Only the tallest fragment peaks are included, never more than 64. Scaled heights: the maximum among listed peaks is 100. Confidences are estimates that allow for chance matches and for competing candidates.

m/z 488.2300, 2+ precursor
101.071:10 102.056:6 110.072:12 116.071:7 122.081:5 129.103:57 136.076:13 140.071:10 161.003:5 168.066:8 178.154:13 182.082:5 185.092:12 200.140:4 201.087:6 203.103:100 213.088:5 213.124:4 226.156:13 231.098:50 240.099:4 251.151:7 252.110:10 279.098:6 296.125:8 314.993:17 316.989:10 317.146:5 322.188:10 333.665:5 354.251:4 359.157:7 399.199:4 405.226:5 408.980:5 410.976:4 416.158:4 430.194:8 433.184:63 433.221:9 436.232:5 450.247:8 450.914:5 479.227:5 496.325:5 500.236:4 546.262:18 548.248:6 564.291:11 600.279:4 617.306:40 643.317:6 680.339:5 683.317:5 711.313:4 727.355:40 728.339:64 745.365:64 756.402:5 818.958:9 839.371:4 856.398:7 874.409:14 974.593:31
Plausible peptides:
* TEQAIHNY, probability 99%
Error: -0.3 ppm; Explained intensity: 59%; Cleavages seen: 7 of 7; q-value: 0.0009; Protein match: Vacuolar protein sorting-associated protein 18 homolog (VPS18, Q9P253); Location: 659-666; Protein's organism: Homo sapiens; Neutral mass: 974.445 Da
Peak identities: 101.071 = immonium Q; 102.056 = immonium E; 110.072 = immonium H; 136.076 = immonium Y; 182.082 = y1; 203.103 = a2; 213.088 = b2-18; 231.098 = b2; 251.151 = IH internal; 252.110 = HN internal; 279.098 = y2-17; 296.125 = y2; 322.188 = AIH internal; 359.157 = b3; 416.158 = y3-17; 430.194 = b4; 433.184 = y3; 436.232 = AIHN internal; 450.247 = QAIH internal; 479.227 = parent-18(2+); 600.279 = y5-17; 617.306 = y5; 680.339 = b6; 728.339 = y6-17; 745.365 = y6; 856.398 = y7-18; 874.409 = y7

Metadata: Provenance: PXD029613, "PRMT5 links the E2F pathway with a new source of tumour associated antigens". Sample species: Homo sapiens. Sample conditions: strain: HCT116; material: colon cancer cells. Digestion: none; peptides measured without protease treatment. Analysis was carried out on Orbitrap Fusion Lumos.